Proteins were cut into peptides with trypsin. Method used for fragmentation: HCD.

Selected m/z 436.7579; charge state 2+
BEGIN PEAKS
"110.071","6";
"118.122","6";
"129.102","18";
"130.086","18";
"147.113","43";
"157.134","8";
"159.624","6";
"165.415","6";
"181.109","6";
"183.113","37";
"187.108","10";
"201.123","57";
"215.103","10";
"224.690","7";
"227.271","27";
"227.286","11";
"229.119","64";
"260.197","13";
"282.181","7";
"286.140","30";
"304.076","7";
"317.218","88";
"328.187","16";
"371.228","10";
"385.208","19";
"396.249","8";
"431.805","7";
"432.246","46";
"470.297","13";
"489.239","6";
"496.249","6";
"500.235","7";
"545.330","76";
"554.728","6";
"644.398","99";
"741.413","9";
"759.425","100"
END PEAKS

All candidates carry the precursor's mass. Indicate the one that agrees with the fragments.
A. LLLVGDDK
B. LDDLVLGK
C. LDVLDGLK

Option C: LDVLDGLK.

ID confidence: confident
Fragment ions:
  759.425 y7
  644.398 y6
  317.218 y3
  545.330 y5
  229.119 b2
  201.123 a2
  432.246 y4
  147.113 y1
  286.140 int(LDG)
  385.208 int(VLDG)
  130.086 y1-NH3
  129.102 y1-H2O
  328.187 b3
  260.197 y2
  215.103 int(DV)
  187.108 int(DV-CO)
  741.413 y7-H2O